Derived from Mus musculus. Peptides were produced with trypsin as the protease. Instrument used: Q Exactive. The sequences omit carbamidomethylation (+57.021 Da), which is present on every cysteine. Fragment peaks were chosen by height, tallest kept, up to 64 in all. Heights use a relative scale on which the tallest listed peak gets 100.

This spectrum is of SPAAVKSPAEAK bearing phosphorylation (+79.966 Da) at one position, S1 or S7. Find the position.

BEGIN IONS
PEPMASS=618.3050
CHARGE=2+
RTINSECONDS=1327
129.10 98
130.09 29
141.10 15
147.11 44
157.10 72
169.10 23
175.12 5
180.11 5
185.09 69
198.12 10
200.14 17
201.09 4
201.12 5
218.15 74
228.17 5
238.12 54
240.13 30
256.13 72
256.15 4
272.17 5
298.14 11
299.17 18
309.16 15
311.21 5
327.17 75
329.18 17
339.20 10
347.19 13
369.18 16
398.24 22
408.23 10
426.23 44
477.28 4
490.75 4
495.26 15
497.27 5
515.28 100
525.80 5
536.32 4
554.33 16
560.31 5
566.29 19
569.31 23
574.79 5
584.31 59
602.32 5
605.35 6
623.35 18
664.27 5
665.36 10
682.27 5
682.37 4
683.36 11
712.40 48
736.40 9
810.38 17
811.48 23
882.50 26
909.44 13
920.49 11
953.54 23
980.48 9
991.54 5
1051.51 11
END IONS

Compatible with b2 at 185.09, b3 at 256.13 and b4 at 327.17: S7. Not compatible: S1. SPAAVKS[Phospho]PAEAK, modified at S7.

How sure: 99%
Marked peaks: 129.10 (y1-H2O), 130.09 (y1-NH3), 141.10 (internal PA-CO), 147.11 (y1), 157.10 (a2), 169.10 (internal PA), 185.09 (b2), 200.14 (y2-H2O), 201.09 (internal AE), 201.12 (y2-NH3), 218.15 (y2), 228.17 (internal VK), 238.12 (b3-H2O), 240.13 (internal PAA), 256.13 (b3), 298.14 (internal PAE), 299.17 (a4), 309.16 (b4-H2O), 327.17 (b4), 329.18 (y3-H2O), 339.20 (internal PAAV), 347.19 (y3), 369.18 (internal PAEA), 398.24 (a5), 408.23 (b5-H2O), 426.23 (b5), 490.75 (y9^2+), 497.27 (y5-H2O), 515.28 (y5), 525.80 (y11-H3PO4^2+), 536.32 (b6-H2O), 554.33 (b6), 574.79 (y11^2+), 584.31 (y6-H3PO4), 623.35 (b7-H3PO4), 664.27 (y6-H2O), 712.40 (y7-H3PO4), 810.38 (y7), 882.50 (y9-H3PO4), 909.44 (y8), 920.49 (b10-H3PO4), 953.54 (y10-H3PO4), 980.48 (y9), 1051.51 (y10)